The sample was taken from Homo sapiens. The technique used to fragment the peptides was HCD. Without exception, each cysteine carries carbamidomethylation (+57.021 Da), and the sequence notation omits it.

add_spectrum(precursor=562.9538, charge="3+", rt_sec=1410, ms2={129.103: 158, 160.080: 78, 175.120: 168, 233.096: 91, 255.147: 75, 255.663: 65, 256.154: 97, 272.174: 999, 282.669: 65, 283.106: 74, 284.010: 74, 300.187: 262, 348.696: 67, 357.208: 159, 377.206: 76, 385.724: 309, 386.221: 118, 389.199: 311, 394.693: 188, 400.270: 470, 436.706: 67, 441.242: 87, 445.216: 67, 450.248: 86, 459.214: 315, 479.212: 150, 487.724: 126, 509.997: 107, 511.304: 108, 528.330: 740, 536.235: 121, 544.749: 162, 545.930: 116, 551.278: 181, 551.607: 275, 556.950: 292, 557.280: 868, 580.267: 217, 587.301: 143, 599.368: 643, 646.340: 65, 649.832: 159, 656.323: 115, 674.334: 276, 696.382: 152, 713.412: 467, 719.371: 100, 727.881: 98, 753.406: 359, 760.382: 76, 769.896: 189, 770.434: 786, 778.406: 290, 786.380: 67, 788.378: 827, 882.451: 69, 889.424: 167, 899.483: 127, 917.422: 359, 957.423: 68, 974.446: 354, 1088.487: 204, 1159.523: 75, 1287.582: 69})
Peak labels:
y1: 175.120
b2: 233.096
y2-NH3: 255.147
y4-NH3++: 256.154
y2: 272.174
y5++: 300.187
y6-NH3++: 348.696
y6++: 357.208
y7-NH3++: 377.206
y7++: 385.724
b3: 389.199
b7++: 394.693
y3: 400.270
b8++: 459.214
b9-NH3++: 479.212
b9++: 487.724
y4-NH3: 511.304
y4: 528.330
b10-NH3++: 536.235
b10++: 544.749
precursor-H2O+++: 556.950
precursor-NH3+++: 557.280
b11++: 580.267
b5: 587.301
y5: 599.368
a6: 646.340
y12++: 649.832
b6-H2O: 656.323
b6: 674.334
y6-NH3: 696.382
y6: 713.412
y13-NH3++: 719.371
y13++: 727.881
y7-NH3: 753.406
a7: 760.382
y14-NH3++: 769.896
y7: 770.434
y14++: 778.406
b7: 788.378
y8-NH3: 882.451
a8: 889.424
y8: 899.483
b8: 917.422
b9-NH3: 957.423
b9: 974.446
b10: 1088.487
b11: 1159.523
b12: 1287.582
Putative peptide: MTRPTSNEGNAQKPR
Conf.: 0.99
Molecular formula: C67H115N25O24S; Matched intensity: 88%; Protein match: Neuronal acetylcholine receptor subunit alpha-3 (CHRNA3, P32297); Observed mass: 1685.840 Da; Residues whose order the peaks leave open: P4-T5